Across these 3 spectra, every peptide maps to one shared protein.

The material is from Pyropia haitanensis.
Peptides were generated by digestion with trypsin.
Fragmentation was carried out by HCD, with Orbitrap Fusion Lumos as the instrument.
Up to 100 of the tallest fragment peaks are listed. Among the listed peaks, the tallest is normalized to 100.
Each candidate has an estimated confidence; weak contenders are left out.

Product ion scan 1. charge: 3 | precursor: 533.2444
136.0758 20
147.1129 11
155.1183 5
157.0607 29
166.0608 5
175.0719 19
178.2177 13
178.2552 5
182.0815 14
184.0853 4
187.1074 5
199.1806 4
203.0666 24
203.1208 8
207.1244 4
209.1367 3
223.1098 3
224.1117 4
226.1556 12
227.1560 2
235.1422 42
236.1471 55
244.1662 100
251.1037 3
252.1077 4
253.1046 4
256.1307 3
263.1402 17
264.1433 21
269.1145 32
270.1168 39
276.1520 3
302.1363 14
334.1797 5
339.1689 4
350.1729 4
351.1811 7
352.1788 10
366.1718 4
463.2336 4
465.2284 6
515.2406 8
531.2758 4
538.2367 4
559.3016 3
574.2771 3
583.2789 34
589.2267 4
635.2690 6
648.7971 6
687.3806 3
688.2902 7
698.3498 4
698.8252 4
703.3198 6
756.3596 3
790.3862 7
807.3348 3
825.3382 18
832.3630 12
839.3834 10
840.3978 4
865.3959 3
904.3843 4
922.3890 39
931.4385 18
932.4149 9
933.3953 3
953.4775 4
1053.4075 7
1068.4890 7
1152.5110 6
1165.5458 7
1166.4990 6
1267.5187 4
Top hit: SDVMPHVEGDATDPK [99%]
Labelled peaks:
147.1129  y1
175.0719  a2
203.0666  b2
226.1556  y2-H2O
244.1662  y2
302.1363  b3
465.2284  internal VMPH
531.2758  y5
574.2771  y11-H2O^2+
583.2789  y11^2+
648.7971  y12^2+
703.3198  y7
832.3630  y8
931.4385  y9
1068.4890  y10
1165.5458  y11

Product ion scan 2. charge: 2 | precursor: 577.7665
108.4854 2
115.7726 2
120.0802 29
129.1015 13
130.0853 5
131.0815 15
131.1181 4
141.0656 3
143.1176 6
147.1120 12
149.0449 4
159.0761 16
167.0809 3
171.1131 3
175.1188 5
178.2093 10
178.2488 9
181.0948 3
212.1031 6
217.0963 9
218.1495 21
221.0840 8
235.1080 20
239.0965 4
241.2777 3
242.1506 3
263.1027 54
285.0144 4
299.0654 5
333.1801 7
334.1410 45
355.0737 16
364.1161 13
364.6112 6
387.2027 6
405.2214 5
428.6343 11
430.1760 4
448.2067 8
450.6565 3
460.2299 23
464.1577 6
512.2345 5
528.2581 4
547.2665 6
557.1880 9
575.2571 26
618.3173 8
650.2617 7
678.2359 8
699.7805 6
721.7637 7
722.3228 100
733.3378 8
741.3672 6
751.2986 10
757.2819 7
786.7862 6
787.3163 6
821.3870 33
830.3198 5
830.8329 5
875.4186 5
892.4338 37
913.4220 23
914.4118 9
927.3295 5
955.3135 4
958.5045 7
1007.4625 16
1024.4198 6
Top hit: FDAVFDNNGR [99%]
Labelled peaks:
120.0802  immonium F
143.1176  internal AV-CO
171.1131  internal AV
175.1188  y1
235.1080  a2
263.1027  b2
334.1410  b3
460.2299  y4
575.2571  y5
722.3228  y6
821.3870  y7
892.4338  y8
1007.4625  y9

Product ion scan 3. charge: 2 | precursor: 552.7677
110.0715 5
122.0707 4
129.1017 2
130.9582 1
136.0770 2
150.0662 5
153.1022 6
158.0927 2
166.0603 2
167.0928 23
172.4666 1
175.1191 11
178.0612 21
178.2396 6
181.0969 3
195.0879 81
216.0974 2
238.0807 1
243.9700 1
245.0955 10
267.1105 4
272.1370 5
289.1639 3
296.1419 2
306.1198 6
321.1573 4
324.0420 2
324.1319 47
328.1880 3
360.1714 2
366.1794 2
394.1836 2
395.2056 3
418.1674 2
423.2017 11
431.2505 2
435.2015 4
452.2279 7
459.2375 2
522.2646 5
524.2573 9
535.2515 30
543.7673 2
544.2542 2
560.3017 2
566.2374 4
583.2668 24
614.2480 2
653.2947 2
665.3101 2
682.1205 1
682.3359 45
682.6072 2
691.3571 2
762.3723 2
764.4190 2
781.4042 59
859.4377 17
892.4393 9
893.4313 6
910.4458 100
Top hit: GHEVVMYNR [99%]
Labelled peaks:
110.0715  immonium H
136.0770  immonium Y
158.0927  y1-NH3
167.0928  a2
175.1191  y1
195.0879  b2
267.1105  internal HE
272.1370  y2-NH3
289.1639  y2
306.1198  b3-H2O
324.1319  b3
328.1880  internal EVV
366.1794  internal HEV
394.1836  internal VMY
395.2056  a4
423.2017  b4
435.2015  y3-NH3
452.2279  y3
522.2646  b5
524.2573  y8^2+
543.7673  prec-H2O^2+
544.2542  prec-NH3^2+
566.2374  y4-NH3
583.2668  y4
665.3101  y5-NH3
682.3359  y5
781.4042  y6
892.4393  y7-H2O
910.4458  y7

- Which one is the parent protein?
  Uncharacterized protein (I4F81_000227, A0ACC3BI61, Pyropia yezoensis).

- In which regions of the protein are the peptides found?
  GHEVVMYNR (370-378), FDAVFDNNGR (427-436), SDVMPHVEGDATDPK (468-482).

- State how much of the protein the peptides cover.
  The covered part amounts to 34 of 675 residues (5%).